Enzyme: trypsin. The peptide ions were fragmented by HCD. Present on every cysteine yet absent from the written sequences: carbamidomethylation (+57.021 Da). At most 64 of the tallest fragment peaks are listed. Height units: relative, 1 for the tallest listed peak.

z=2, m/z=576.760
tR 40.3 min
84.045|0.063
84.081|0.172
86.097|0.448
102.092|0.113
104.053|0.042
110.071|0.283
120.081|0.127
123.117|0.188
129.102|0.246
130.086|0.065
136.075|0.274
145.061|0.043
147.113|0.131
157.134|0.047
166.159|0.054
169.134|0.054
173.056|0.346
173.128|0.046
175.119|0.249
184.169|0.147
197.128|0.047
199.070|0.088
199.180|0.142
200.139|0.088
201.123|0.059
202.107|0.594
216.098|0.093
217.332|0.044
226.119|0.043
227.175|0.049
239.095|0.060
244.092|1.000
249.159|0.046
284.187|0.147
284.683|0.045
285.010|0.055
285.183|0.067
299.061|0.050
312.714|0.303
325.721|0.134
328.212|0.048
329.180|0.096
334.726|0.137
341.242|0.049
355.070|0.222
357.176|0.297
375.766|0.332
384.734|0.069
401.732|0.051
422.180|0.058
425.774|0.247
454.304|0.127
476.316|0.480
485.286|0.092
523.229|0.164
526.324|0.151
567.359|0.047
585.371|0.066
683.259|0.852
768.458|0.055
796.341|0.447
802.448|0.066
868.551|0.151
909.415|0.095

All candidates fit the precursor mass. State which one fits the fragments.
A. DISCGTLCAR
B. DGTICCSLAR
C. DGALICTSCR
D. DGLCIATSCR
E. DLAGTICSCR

DGALICTSCR, listed as C. Per candidate, the matched b and y ions number 1 for A, 2 for B, 8 for C, 4 for D and 4 for E.

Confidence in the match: near certain
Ion assignments: 175.119 is y1+, 422.180 is y3+, 523.229 is y4+, 683.259 is y5+, 796.341 is y6+, 173.056 is b2+, 244.092 is b3+, 357.176 is b4+, 145.061 is a2+, 216.098 is a3+, 329.180 is a4+, 86.097 is imm L/I